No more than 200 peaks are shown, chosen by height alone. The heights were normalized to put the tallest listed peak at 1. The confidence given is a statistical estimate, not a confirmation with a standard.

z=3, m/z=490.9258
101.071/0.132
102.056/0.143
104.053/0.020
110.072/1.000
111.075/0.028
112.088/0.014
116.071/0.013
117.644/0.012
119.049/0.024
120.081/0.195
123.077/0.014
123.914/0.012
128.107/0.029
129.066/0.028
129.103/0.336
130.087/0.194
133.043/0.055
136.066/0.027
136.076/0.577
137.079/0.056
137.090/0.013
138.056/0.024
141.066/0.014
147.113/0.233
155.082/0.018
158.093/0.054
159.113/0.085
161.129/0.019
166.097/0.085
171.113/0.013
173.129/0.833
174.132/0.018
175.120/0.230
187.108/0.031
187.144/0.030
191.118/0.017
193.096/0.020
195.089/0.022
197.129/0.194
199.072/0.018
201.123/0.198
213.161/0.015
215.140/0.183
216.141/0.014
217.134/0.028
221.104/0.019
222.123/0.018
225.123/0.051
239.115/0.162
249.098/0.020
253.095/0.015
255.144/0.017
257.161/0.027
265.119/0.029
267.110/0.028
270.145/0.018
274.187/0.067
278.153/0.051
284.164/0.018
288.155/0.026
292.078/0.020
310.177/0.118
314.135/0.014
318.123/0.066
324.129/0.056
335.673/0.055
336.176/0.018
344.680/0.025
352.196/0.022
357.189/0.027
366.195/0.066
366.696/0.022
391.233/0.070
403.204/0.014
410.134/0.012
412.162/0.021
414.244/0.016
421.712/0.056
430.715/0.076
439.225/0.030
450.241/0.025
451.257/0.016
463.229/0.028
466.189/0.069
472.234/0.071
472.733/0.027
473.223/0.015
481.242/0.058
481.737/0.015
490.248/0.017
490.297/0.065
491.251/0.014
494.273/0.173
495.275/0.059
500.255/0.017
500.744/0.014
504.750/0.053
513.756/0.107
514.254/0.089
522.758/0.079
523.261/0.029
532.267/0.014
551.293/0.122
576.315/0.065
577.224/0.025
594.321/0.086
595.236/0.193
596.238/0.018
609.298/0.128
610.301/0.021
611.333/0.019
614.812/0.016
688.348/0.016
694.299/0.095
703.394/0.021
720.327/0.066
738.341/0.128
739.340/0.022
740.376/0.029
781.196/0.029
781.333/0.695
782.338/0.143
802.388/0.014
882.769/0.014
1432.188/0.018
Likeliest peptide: HTILEHETTVYK - 98%
PTMs: none
Elemental formula: C66H103N17O21
Intensity explained: 39%
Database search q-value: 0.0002
Organism: Neurospora crassa
Precursor neutral mass: 1469.756 Da
Order taken from the database: H1-T2, L4-E5, T9-V10
Assignments:
immonium E: 102.06
immonium H: 110.07
immonium H isotope: 111.08
y1-H2O: 129.10
y1-NH3: 130.09
immonium Y: 136.08
immonium Y isotope: 137.08
y1: 147.11
b2-H2O: 221.10
b2: 239.12
y2: 310.18
b3: 352.20
b6-H2O++: 357.19
b6++: 366.20
b6++ isotope: 366.70
y3-H2O: 391.23
b7-H2O++: 421.71
b7++: 430.72
y7++: 439.23
b8-H2O++: 472.23
b8-H2O++ isotope: 472.73
b8++: 481.24
b9-H2O++: 522.76
b9-H2O++ isotope: 523.26
y9-H2O++: 551.29
b5-H2O: 576.32
b5: 594.32
y5: 611.33
y6: 740.38

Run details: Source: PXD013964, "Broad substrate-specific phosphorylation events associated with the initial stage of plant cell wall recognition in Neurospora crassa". The origin of the sample is Neurospora crassa. The sample: strain: FGSC 2489; genotype: wild type; medium: Vogel's salts, pre-grown on 2% sucrose; treatment: D-galacturonic acid + L-rhamnose; dose: 1 mM each; time: 2 minute. The digest was prepared with trypsin. Data were collected on Q Exactive.